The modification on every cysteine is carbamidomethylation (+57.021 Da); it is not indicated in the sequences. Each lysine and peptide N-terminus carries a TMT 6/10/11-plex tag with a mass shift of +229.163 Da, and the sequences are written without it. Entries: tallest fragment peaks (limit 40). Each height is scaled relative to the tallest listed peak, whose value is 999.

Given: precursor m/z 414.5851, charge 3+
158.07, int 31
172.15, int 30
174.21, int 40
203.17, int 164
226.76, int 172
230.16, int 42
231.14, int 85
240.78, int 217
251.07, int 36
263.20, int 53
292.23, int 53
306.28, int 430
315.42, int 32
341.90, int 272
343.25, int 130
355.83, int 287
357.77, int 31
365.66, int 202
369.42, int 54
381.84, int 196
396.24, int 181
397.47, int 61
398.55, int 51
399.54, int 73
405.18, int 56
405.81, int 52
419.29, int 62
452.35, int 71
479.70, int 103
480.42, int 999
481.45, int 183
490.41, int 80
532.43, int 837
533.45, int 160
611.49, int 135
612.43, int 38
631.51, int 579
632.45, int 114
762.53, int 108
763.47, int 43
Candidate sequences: {"LHMVLRPF": 0.99}
PTMs: only the fixed ones | Formula: C56[13C]4H97N14[15N]O11S | Monoisotopic mass: 1240.7317 Da | Error: +1.4 ppm | Cleavages seen: 6 of 7 | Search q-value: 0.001 | From protein: SWI/SNF-related matrix-associated actin-dependent regulator of chromatin subfamily A member 5 (Smarca5, Q91ZW3) | Protein positions: 383-390 | Species: Mus musculus | Stretches of unproven order: P7-F8
Assigned peaks:
240.78 b2(2+)
263.20 y2
306.28 b3(2+)
315.42 a1
343.25 b1
355.83 b4(2+)
381.84 y6(2+)
419.29 y3
452.35 a2
480.42 b2
481.45 b2 isotope
490.41 b6(2+)
532.43 y4
533.45 y4 isotope
611.49 b3
612.43 b3 isotope
631.51 y5
632.45 y5 isotope
762.53 y6
763.47 y6 isotope

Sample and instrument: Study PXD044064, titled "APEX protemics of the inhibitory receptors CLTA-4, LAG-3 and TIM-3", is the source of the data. The sample was obtained from Mus musculus. Digestion enzyme: trypsin. Instrument: Orbitrap Fusion (fragmentation by CID). Low-resolution MS/MS; allow 0.5 m/z on fragment masses.